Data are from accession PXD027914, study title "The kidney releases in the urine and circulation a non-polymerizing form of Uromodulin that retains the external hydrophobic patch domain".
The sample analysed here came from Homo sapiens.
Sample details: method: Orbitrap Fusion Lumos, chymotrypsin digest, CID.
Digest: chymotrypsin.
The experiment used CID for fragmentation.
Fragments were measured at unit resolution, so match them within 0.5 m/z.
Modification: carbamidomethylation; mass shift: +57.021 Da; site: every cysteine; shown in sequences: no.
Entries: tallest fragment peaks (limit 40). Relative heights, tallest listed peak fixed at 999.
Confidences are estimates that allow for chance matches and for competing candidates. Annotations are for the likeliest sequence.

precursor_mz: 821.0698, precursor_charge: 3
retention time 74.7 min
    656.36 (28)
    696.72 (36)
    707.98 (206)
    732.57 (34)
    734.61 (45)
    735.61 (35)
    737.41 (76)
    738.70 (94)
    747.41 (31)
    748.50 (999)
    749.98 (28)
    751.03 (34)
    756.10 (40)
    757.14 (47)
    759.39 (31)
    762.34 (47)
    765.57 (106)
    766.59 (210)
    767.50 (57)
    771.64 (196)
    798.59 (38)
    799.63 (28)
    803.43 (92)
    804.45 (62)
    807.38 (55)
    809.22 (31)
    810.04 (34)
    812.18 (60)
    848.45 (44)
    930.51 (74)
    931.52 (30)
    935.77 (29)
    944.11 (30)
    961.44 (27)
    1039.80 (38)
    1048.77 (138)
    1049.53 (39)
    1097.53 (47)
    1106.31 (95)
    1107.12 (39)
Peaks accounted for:
734.61,y6
738.70,b19^3+
766.59,y13^2+
771.64,b20^3+
810.04,y14^2+
848.45,y7
930.51,b8
931.52,b8 isotope
961.44,y8
1048.77,y18^2+
1106.31,y19^2+
Best candidate: HLDPENHSPPFQTINVERTVM
Confidence in the match: very likely, 90%
PTMs: none | Chemical formula: C107H165N31O34S | Calculated monoisotopic mass: 2460.1856 Da | Matched intensity: 29% | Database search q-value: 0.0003 | Peptide ends: one end was not made by the enzyme